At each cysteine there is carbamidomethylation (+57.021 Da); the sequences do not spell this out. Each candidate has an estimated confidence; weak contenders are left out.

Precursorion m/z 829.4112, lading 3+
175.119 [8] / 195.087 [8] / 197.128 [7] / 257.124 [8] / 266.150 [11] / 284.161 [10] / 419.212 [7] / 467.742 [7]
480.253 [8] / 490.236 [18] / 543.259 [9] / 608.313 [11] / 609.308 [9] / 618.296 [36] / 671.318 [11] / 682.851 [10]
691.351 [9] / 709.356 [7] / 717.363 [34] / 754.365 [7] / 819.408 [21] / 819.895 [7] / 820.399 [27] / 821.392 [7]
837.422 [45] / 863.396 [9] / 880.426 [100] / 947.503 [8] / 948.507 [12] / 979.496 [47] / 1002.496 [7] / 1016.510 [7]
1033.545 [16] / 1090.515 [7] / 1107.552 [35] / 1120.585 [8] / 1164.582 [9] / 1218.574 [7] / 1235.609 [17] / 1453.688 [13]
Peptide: QTHLQTQPVSMQQVYVQNSNR (prob. 99%)
Mods: none; Precursor mass error: -0.6 ppm; Cleavages seen: 15 of 20; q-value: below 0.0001; From protein: Uncharacterized protein (A0A7M6W8J7); Organism: Nasonia vitripennis
Ions assigned:
y7	880.426
y8	979.496
b7	837.422
y5	618.296
y9	1107.552
y6	717.363
b7-NH3	820.399
b7-H2O	819.408
y4	490.236
y10	1235.609
b9	1033.545
y12	1453.688
PVSMQQ internal	671.318
PVS-H2O internal	266.150
b5	608.313
PVS internal	284.161
b6-H2O	691.351
y7-NH3	863.396
PVSMQ internal	543.259
y10-H2O^2	609.308
QQ internal	257.124
b10	1120.585
b4	480.253
y1	175.119
y10-NH3	1218.574
b9-NH3	1016.510
b7^2	419.212
b6	709.356
y9-NH3	1090.515
PV internal	197.128
b13^2	754.365
b8^2	467.742

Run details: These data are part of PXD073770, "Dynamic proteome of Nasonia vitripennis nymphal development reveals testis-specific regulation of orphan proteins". Species of origin: Nasonia vitripennis. Peptides were produced with trypsin as the protease. Acquisition was done on Q Exactive HF.